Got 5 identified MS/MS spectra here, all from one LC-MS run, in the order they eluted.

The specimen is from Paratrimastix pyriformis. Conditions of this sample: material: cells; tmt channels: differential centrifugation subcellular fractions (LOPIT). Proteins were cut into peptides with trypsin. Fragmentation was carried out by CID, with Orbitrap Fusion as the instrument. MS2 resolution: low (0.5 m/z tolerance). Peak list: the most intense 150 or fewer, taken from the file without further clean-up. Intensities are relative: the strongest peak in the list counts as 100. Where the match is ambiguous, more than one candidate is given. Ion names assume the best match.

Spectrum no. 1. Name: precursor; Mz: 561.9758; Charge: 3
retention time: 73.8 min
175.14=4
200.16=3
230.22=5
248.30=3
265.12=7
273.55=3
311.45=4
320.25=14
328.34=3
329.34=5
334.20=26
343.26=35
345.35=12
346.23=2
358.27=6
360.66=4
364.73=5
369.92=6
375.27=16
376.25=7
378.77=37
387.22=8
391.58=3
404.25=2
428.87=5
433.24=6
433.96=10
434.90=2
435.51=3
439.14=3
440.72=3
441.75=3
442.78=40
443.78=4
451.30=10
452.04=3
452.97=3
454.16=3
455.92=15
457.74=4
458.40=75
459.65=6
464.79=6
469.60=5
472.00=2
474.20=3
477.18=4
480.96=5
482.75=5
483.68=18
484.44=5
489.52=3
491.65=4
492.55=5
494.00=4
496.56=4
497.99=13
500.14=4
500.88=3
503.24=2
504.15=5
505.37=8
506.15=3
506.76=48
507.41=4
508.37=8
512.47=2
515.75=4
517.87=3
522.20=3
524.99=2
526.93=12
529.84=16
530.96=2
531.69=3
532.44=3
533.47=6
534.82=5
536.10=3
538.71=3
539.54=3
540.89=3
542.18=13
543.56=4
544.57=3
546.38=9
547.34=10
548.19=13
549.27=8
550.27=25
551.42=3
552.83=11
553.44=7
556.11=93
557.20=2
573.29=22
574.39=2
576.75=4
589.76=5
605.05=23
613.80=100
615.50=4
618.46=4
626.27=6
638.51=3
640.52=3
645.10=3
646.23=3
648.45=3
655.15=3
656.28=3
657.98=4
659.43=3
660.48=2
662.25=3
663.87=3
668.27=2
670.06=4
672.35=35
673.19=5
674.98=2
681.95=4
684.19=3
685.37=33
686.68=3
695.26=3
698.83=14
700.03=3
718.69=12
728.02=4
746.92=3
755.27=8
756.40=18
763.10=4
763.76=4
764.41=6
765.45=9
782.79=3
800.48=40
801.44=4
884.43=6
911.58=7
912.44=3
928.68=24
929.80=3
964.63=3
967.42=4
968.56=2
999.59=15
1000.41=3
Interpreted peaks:
- y1 +R, 175.14
- y3 +GI, 345.35
- y4 +I, 458.40
- y5 +D, 573.29
- y6 +V, 672.35
- y7 +Q, 800.48
- y8 +Q, 928.68
- y9 +A, 999.59
- b1 +[TMT6plex]-Q, 358.27
- b2 +W[Trp->Kynurenin], 548.19
- b3 +H, 685.37
- b3^2+, 343.26
- b4 +A, 756.40
- b4^2+, 378.77
- b5 +Q, 884.43
- b5^2+, 442.78
- b6^2+ +Q, 506.76
- b8^2+ +VD, 613.80
- b10^2+ +IG, 698.83
- b11^2+ +I, 755.27
- y8-H2O^2+, 455.92
- b6-H2O^2+, 497.99
- b7-H2O^2+, 547.34
- b8-H2O^2+, 605.05
- y5 isotope, 574.39
- y6 isotope, 673.19
- y7 isotope, 801.44
- y8 isotope, 929.80
- y9 isotope, 1000.41
Sequence: [TMT6plex]-QW[Trp->Kynurenin]HAQQVDIGIR [0.90]
Molecular formula: C71[13C]4H119N22[15N]O21 | Precursor error: +0.0 ppm | Matched intensity: 48% | Protein: 40S ribosomal protein S18 (PAPYR_10026, A0ABQ8U6V7) | Position in protein: 153-164 | Taxon: Paratrimastix pyriformis

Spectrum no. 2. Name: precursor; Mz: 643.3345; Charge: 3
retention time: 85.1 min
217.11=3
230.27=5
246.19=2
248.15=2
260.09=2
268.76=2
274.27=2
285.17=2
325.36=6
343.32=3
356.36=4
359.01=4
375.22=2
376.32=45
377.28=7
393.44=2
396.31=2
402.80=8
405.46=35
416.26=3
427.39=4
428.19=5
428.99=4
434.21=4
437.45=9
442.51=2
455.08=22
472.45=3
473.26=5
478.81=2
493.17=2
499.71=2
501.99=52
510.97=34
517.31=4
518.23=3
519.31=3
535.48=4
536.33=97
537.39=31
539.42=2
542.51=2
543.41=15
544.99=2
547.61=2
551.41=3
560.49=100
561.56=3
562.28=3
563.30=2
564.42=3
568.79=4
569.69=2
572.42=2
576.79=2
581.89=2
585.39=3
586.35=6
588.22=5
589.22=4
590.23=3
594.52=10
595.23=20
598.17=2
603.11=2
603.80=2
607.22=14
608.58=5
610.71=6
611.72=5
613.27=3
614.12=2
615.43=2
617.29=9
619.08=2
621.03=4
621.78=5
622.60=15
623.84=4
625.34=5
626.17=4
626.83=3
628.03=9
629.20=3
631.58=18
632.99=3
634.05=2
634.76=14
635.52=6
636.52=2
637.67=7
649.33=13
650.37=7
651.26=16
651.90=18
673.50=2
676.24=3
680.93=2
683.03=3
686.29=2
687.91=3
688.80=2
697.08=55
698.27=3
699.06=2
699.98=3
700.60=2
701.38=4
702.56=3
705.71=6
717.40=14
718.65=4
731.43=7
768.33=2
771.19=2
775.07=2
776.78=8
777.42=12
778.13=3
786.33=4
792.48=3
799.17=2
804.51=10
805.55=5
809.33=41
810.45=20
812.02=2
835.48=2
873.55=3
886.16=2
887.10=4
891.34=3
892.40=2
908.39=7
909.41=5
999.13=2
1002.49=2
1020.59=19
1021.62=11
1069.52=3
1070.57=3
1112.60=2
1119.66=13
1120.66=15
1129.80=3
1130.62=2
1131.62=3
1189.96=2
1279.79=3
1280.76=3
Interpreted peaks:
- y1 +K[TMT6plex], 376.32
- y2 +C[Carbamidomethyl], 536.33
- y3 +L, 649.33
- y4 +C[Carbamidomethyl], 809.33
- y4^2+, 405.46
- y5^2+ +V, 455.08
- b2 +[TMT6plex]-SV, 416.26
- b3 +T, 517.31
- b5 +AE, 717.40
- b6 +S, 804.51
- b6^2+, 402.80
- b8 +SE, 1020.59
- b8^2+, 510.97
- b9 +V, 1119.66
- b9^2+, 560.49
- b11^2+ +C[Carbamidomethyl]L, 697.08
- b12^2+ +C[Carbamidomethyl], 776.78
- b7-H2O^2+, 437.45
- b8-H2O^2+, 501.99
- b10-H2O^2+ or y3-H2O, 631.58
- y1 isotope, 377.28
- y2 isotope, 537.39
- y3 isotope, 650.37
- b6 isotope, 805.55
- y4 isotope, 810.45
- b8 isotope, 1021.62
Sequence: [TMT6plex]-SVTAESSEVC[Carbamidomethyl]LC[Carbamidomethyl]K[TMT6plex] [0.99]
Molecular formula: C74[13C]8H140N18[15N]2O28S2 | Precursor error: +1.0 ppm | Matched intensity: 57% | Termini: one end was not made by the enzyme

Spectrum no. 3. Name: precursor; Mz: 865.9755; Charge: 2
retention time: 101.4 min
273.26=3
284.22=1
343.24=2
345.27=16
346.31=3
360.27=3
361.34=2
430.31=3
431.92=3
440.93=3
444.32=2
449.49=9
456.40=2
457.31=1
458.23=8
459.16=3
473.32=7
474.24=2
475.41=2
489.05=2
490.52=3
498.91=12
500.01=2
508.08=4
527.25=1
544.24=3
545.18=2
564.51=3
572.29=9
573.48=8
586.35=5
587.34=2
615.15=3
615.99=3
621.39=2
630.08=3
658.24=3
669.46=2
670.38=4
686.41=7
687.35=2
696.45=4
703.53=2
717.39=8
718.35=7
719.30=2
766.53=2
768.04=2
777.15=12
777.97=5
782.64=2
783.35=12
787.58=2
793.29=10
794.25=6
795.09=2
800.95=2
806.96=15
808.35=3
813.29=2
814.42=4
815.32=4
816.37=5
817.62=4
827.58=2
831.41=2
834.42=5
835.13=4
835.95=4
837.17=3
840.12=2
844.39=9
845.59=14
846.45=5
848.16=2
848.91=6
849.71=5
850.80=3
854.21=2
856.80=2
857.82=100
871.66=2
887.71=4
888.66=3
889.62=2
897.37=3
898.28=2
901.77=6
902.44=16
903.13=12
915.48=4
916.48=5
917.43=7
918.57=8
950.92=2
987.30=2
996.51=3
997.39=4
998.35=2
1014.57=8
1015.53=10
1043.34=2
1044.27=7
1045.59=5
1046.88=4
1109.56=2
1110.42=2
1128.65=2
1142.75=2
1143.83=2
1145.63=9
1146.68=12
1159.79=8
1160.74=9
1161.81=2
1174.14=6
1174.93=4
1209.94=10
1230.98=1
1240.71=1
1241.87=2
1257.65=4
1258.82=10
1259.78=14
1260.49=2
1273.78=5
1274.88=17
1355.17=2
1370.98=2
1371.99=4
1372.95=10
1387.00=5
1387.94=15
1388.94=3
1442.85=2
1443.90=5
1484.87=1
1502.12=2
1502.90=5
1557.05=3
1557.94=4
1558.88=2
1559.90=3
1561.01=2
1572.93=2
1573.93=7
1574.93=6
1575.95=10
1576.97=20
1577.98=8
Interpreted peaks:
- y3 +ANR, 360.27
- y4 +I, 473.32
- y5 +I, 586.35
- y6 +M, 717.39
- y8 +TV, 917.43
- y9 +Q, 1045.59
- y10 +N, 1159.79
- y11 +N, 1273.78
- b1 +[TMT6plex]-D, 345.27
- b2 +L, 458.23
- b3 +N, 572.29
- b4 +N, 686.41
- b5 +Q, 814.42
- b6 +T, 915.48
- b7 +V, 1014.57
- b8 +M, 1145.63
- b9 +I, 1258.82
- b10 +I, 1371.99
- b12 +AN, 1557.05
- b7-H2O, 996.51
- a2, 430.31
- p-NH3^2+, 857.82
- b2 isotope, 459.16
- y4 isotope, 474.24
- y5 isotope, 587.34
- b4 isotope, 687.35
Sequence: [TMT6plex]-DLNNQTVMIIANR [0.99]
Molecular formula: C70[13C]4H128N21[15N]O23S | Precursor error: +1.0 ppm | Matched intensity: 30% | Protein: Cobalamin synthesis protein P47K (PAPYR_6463, A0ABQ8UME8) | Position in protein: 647-659 | Taxon: Paratrimastix pyriformis | Termini: one end was not made by the enzyme

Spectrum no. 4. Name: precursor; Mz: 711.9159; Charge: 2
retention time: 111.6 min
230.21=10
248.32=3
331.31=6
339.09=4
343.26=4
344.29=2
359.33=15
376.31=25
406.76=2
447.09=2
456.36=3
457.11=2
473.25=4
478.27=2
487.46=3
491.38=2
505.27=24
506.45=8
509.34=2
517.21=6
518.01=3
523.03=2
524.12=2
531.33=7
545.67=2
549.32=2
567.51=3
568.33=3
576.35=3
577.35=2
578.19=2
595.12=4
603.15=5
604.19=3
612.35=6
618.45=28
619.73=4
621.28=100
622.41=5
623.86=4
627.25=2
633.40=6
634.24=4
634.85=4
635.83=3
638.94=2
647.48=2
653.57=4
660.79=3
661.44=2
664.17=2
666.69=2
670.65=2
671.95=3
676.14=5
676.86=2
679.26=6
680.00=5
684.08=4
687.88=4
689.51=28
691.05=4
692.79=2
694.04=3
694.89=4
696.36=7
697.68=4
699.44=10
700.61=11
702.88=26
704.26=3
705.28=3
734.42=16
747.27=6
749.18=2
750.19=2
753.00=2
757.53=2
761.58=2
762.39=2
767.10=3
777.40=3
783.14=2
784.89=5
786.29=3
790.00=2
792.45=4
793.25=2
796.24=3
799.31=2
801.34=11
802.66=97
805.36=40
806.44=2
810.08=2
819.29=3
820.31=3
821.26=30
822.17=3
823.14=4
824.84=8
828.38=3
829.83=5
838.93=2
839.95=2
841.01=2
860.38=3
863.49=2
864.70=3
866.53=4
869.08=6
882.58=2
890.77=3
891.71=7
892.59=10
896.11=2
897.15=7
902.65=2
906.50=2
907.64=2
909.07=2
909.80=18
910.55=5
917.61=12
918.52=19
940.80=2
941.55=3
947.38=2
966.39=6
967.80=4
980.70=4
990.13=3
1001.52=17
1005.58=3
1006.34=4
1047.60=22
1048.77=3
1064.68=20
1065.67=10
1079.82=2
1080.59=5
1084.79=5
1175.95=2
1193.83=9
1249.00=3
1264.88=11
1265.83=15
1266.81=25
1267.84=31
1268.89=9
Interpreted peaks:
- y1 +K[TMT6plex], 376.31
- y2 +E, 505.27
- y3 +L, 618.45
- y4 +A, 689.51
- y5 +L, 802.66
- y6 +D, 917.61
- y7 +F, 1064.68
- b3 +[TMT6plex]-Q[Deamidated]FD, 621.28
- b4 +L, 734.42
- b5 +A, 805.36
- b6 +L, 918.52
- b7 +E, 1047.60
- a1, 331.31
- b1 or y1-NH3, 359.33
- p-H2O^2+, 702.88
- b3 isotope, 622.41
- b5 isotope, 806.44
- b7 isotope, 1048.77
- y7 isotope, 1065.67
Sequence: [TMT6plex]-Q[Deamidated]FDLALEK[TMT6plex] [0.99]
Molecular formula: C60[13C]8H109N11[15N]2O19 | Precursor error: +0.0 ppm | Matched intensity: 45% | Protein: Uncharacterized protein (PAPYR_6440, A0ABQ8UF94) | Position in protein: 58-65 | Taxon: Paratrimastix pyriformis

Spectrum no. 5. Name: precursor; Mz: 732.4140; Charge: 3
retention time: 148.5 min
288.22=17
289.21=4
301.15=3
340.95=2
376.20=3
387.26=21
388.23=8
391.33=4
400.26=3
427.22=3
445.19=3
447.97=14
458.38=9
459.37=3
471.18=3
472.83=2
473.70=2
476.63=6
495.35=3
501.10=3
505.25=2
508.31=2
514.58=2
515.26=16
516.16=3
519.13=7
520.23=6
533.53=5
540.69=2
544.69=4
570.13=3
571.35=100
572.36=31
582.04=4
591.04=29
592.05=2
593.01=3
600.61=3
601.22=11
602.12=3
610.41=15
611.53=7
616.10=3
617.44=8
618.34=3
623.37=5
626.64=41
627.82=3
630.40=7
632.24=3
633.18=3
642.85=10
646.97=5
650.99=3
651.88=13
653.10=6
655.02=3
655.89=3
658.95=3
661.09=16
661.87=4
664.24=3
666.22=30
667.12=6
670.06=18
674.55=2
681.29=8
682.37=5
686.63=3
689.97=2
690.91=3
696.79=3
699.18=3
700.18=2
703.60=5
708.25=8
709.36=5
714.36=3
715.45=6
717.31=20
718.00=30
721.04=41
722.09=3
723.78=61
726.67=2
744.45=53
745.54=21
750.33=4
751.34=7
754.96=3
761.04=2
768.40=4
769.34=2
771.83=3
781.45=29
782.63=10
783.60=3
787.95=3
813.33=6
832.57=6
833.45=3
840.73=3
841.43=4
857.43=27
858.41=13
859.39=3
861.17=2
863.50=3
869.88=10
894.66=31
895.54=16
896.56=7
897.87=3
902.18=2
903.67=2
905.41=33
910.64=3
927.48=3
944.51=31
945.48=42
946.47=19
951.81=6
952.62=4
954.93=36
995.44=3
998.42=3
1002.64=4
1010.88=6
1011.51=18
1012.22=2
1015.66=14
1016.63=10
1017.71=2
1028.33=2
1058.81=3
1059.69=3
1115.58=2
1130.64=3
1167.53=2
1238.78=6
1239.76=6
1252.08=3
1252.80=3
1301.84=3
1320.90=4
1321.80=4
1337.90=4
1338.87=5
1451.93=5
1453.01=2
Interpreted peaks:
- y2 +LR, 288.22
- y3 +V, 387.26
- y4 +A, 458.38
- y5 +G, 515.26
- y6 +N[Deamidated], 630.40
- y7 +N, 744.45
- y8 +I, 857.43
- y9 +S, 944.51
- y10 +A, 1015.66
- y10^2+, 508.31
- y11 +D, 1130.64
- b3 +[TMT6plex]-DLI, 571.35
- b5 +PL, 781.45
- b6 +L, 894.66
- b6^2+, 447.97
- b9^2+ +GND, 591.04
- b10^2+ +A, 626.64
- b11^2+ +S, 670.06
- b16^2+, 905.41
- b17^2+ +V, 954.93
- b18^2+ +L, 1011.51
- b10-H2O^2+, 617.44
- b11-H2O^2+, 661.09
- b12-H2O^2+, 717.31
- b17-H2O^2+, 945.48
- y17^2+ or b15^2+, 869.88
- y4 isotope, 459.37
- y5 isotope, 516.16
- b3 isotope, 572.36
- y7 isotope, 745.54
- b5 isotope, 782.63
- y8 isotope, 858.41
- b6 isotope, 895.54
- y10 isotope, 1016.63
Sequence: [TMT6plex]-DLIPLLGNDASINN[Deamidated]GAVLR [0.98]
Molecular formula: C93[13C]4H164N25[15N]O31 | Precursor error: +1.9 ppm | Matched intensity: 55% | Protein: EIF5-mimic protein (PAPYR_8504, A0ABQ8UFZ7) | Position in protein: 174-192 | Taxon: Paratrimastix pyriformis